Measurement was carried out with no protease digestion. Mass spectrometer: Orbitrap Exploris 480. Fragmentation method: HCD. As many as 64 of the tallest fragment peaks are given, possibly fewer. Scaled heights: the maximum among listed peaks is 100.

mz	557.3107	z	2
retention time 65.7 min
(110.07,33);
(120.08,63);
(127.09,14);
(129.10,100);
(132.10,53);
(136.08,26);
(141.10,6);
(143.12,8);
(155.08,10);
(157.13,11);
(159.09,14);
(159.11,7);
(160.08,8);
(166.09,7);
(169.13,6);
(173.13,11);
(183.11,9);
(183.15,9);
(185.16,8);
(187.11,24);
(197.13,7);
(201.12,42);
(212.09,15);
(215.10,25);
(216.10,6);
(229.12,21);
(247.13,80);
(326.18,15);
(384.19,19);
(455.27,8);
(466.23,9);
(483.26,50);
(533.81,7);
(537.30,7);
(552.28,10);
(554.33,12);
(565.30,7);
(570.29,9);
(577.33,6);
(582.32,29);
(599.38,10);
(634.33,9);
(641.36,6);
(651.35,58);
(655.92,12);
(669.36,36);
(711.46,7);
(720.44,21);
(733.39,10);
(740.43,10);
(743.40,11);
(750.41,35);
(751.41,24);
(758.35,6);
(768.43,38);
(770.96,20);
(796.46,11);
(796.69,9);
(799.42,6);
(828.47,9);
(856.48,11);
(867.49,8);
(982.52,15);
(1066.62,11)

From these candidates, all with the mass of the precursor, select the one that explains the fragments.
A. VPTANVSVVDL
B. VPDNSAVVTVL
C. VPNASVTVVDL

(A)
b and y ions matched: 9 for A, 3 for B and 7 for C.

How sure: confident, 98%
Peaks accounted for: 132.10 -> y1; 159.11 -> VS-CO internal; 169.13 -> a2; 187.11 -> VS internal; 197.13 -> b2; 215.10 -> VD internal; 229.12 -> y2-H2O; 247.13 -> y2; 384.19 -> PTAN internal; 466.23 -> b5-NH3; 483.26 -> b5; 554.33 -> a6; 565.30 -> b6-NH3; 570.29 -> PTANVS internal; 582.32 -> b6; 641.36 -> a7; 651.35 -> b7-H2O; 669.36 -> b7; 740.43 -> a8; 750.41 -> b8-H2O; 768.43 -> b8; 799.42 -> y8-NH3; 867.49 -> b9; 982.52 -> b10